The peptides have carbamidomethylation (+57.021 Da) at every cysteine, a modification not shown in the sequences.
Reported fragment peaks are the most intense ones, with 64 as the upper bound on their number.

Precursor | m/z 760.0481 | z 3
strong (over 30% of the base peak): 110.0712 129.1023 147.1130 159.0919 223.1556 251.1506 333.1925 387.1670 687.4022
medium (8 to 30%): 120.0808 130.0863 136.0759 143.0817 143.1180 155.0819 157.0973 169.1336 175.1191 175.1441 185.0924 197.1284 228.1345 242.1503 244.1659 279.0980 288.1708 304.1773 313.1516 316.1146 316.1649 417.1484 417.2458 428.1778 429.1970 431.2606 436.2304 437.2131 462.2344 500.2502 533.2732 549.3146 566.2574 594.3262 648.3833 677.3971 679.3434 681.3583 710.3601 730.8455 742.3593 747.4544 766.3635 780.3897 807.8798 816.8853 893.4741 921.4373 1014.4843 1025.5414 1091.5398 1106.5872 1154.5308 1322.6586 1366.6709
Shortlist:
#1 HLADELINSGHSDAATIAEWK - 90%
Modifications: none
Chemical formula: C99H152N28O34
Explained intensity: 58%
Backbone bonds with an ion: 12 of 20
From protein: Spectrin beta chain, non-erythrocytic 1 (SPTBN1, Q01082)
Taxon: Homo sapiens
Observed mass: 2277.122 Da
Residues whose order the peaks leave open: H1-L2, A3-D4, I7-H11, S12-A14
What each peak is: 110.0712 -> imm(H) | 129.1023 -> y1-H2O | 130.0863 -> y1-NH3 | 143.0817 -> internal-AA | 147.1130 -> y1 | 159.0919 -> imm(W) | 223.1556 -> a2 | 228.1345 -> internal-IN | 251.1506 -> b2 | 304.1773 -> b3-H2O | 316.1146 -> internal-ADE | 316.1649 -> y2-NH3 | 333.1925 -> y2 | 387.1670 -> internal-AEW | 429.1970 -> internal-LADE | 437.2131 -> b4 | 462.2344 -> y3 | 500.2502 -> internal-IAEW | 533.2732 -> y4 | 566.2574 -> b5 | 679.3434 -> b6 | 730.8455 -> b14(2+) | 766.3635 -> b15(2+) | 807.8798 -> b16-H2O(2+) | 816.8853 -> b16(2+) | 1014.4843 -> y19(2+) | 1091.5398 -> y10

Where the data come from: Origin (species): Homo sapiens. Sample conditions: clinical group: histologically normal; time: adult; material: frontal cortex; extract: basic reversed-phase peptide fractionation; method: basic reversed-phase fractionation, LTQ Orbitrap Elite; fraction: 08. Which fragmentation method? HCD.